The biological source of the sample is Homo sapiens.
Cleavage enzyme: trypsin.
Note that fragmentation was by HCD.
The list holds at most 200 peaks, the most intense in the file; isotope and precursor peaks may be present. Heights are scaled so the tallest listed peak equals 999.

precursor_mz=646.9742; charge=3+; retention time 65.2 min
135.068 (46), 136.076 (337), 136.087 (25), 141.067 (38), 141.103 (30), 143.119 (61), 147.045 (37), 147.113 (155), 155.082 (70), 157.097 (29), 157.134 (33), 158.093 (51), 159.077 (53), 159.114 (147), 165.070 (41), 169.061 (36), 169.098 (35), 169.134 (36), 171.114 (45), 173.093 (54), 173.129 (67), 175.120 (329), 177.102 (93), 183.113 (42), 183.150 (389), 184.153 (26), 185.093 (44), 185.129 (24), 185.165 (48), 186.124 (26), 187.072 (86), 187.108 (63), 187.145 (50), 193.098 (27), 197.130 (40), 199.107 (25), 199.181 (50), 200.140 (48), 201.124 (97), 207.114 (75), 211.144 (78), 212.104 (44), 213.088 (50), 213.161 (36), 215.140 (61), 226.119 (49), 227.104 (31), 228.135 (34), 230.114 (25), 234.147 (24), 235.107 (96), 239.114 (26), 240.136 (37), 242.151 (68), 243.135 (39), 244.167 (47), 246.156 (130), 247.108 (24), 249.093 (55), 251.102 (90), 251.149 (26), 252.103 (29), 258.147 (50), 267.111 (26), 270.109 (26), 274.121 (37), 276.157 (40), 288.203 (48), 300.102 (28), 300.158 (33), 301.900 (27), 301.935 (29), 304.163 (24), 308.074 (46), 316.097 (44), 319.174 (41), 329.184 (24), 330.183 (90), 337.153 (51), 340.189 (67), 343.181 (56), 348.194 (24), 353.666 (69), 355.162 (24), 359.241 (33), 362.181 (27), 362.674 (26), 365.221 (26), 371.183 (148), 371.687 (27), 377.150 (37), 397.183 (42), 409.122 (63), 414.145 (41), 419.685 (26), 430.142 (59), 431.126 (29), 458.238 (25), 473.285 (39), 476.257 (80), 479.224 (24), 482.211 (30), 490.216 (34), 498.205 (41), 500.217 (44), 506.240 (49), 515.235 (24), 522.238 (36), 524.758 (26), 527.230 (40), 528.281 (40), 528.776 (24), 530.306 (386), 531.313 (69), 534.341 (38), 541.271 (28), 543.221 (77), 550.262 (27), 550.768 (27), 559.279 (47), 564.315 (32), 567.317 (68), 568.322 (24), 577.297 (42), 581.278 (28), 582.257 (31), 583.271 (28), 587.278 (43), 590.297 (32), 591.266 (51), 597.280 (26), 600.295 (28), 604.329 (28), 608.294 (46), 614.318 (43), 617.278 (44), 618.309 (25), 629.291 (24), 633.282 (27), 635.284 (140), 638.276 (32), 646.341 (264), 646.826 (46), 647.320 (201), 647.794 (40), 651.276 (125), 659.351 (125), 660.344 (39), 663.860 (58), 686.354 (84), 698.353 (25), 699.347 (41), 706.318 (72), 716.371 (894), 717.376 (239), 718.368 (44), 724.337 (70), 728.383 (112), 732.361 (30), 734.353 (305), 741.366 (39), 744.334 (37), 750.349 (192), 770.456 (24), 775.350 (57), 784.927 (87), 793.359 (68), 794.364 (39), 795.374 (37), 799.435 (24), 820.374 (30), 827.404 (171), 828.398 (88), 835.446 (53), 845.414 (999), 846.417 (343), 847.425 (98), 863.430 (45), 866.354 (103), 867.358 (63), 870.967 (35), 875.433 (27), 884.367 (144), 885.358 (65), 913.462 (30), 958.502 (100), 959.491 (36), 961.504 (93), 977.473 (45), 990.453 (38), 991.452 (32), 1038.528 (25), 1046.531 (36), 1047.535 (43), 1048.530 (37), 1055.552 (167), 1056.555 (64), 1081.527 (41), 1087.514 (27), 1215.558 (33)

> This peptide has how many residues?
It has 17 residues.

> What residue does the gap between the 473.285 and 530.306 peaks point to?
A residue mass of 57.021, that of glycine (G), matches the observed gap of 57.021.

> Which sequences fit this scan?
FSIQTM(+15.99)C(+57.02)PIEGEGNIAR (prob. 0.99)

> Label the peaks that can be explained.
157.134 is IA-CO internal; 158.093 is y1-NH3; 159.077 is EG-CO internal; 169.061 is EG-H2O internal; 173.129 is SI-CO internal; 175.120 is y1; 183.113 is SI-H2O internal; 183.150 is PI-CO internal; 184.153 is PI-CO internal 13C; 185.129 is IA internal; 187.072 is EG internal; 200.140 is NI-CO internal; 201.124 is SI internal; 207.114 is a2; 211.144 is PI internal; 212.104 is QT-H2O internal; 215.140 is IE-CO internal; 228.135 is NI internal; 230.114 is QT internal; 235.107 is b2; 242.151 is IQ internal; 243.135 is IE internal; 246.156 is y2; 249.093 is TM(+15.99) internal; 300.158 is IEG internal; 308.074 is M(+15.99)C(+57.02) internal; 329.184 is SIQ internal; 330.183 is y6 2+; 340.189 is PIE internal; 348.194 is b3; 359.241 is y3; 377.150 is QTM(+15.99) internal; 409.122 is TM(+15.99)C(+57.02) internal; 458.238 is b4-H2O; 473.285 is y4; 476.257 is b4; 500.217 is C(+57.02)PIE internal; 528.281 is y10 2+; 530.306 is y5; 531.313 is y5 13C; 577.297 is b5; 583.271 is PIEGEG internal; 608.294 is y11 2+; 659.351 is y6; 698.353 is y7-H2O; 699.347 is y7-NH3; 706.318 is b6-H2O; 716.371 is y7; 717.376 is y7 13C; 724.337 is b6; 820.374 is b7-CH4SO; 827.404 is y8-H2O; 845.414 is y8; 846.417 is y8 13C; 847.425 is y8 13C2; 866.354 is b7-H2O; 867.358 is b7-H2O 13C; 884.367 is b7; 958.502 is y9; 1038.528 is y10-NH3; 1055.552 is y10; 1056.555 is y10 13C

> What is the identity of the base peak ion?
Assignment for m/z 845.414: y8, i.e. the last 8 residues (EGEGNIAR), charge 1+.

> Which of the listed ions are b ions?
b2, b3, b4, b5, b6 and b7.

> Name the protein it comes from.
Aminoacyl tRNA synthase complex-interacting multifunctional protein 2 (AIMP2, Q13155), residues 199 to 215.

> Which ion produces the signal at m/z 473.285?
m/z 473.285 is identified as y4, representing the last 4 residues (NIAR), charge 1+.